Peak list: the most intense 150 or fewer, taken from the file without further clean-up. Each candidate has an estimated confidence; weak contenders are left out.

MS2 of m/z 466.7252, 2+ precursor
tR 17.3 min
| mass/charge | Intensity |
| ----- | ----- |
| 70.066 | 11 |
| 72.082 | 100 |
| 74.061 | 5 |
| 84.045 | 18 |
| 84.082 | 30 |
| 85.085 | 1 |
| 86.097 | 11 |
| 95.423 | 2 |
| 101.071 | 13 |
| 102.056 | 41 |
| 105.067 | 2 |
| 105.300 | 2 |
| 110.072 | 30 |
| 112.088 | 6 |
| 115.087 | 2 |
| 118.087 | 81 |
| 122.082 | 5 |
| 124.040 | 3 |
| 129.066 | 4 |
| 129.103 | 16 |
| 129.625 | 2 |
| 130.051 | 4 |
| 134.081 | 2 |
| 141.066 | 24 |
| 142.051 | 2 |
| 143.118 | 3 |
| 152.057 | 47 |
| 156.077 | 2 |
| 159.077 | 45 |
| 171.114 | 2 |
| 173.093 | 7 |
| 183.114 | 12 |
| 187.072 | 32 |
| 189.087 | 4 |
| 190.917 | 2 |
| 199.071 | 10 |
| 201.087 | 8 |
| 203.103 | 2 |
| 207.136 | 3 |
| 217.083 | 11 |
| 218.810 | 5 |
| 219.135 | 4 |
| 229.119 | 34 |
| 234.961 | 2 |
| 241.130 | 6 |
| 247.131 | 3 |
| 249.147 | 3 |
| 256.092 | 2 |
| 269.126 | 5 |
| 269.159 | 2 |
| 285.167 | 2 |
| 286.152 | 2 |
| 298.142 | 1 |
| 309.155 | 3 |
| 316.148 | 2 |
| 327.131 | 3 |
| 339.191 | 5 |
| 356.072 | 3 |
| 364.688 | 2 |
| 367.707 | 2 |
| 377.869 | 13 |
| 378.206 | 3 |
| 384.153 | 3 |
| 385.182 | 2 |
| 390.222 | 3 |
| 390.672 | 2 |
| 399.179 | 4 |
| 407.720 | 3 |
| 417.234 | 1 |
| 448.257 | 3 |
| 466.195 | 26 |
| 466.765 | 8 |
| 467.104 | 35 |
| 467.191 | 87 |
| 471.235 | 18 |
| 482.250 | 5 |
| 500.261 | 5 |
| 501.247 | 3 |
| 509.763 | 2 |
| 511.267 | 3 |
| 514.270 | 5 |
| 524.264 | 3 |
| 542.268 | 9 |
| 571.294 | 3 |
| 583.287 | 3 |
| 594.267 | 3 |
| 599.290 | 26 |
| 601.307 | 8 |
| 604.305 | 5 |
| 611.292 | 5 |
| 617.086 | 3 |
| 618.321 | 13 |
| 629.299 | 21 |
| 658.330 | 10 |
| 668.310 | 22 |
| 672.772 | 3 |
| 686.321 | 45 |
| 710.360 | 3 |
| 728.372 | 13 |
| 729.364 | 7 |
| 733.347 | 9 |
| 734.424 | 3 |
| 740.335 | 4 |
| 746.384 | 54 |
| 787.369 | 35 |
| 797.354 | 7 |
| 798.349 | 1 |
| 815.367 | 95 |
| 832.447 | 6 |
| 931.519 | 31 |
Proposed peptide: GEQRAGSEV
P(correct): 0.99
Modified residues: none
Precursor error: -0.1 ppm
Matched intensity: 56%
Cleavages seen: 7 of 8
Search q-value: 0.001
Protein match: TRIO and F-actin-binding protein (TRIOBP, Q9H2D6)
Order not fixed by the main ion series: G1-E2
Fragment annotation:
imm V 72.08
imm E-H2O 84.05
imm Q 101.07
imm E 102.06
imm R-NH3 112.09
y1 118.09
int(AG) 129.07
a2 159.08
b2 187.07
int(SE-CO) 189.09
int(SE-H2O) 199.07
int(SE) 217.08
y2-H2O 229.12
y2 247.13
int(QR) 285.17
y3-H2O 316.15
y7-H2O^2 364.69
b8-H2O^2 399.18
b4 471.24
b5-H2O 524.26
b5 542.27
a6 571.29
b6 599.29
y6-NH3 601.31
y6 618.32
a7 658.33
b7-H2O 668.31
b7 686.32
y7-H2O 728.37
y7-NH3 729.36
y7 746.38
a8 787.37
b8-H2O 797.35
b8 815.37

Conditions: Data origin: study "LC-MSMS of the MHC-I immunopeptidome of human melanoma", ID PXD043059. In terms of species, the sample is from Homo sapiens. The sample: extract: MHC class I immunoprecipitated peptides. No protease digestion was performed before the peptides were measured. Instrument of acquisition: orbitrap.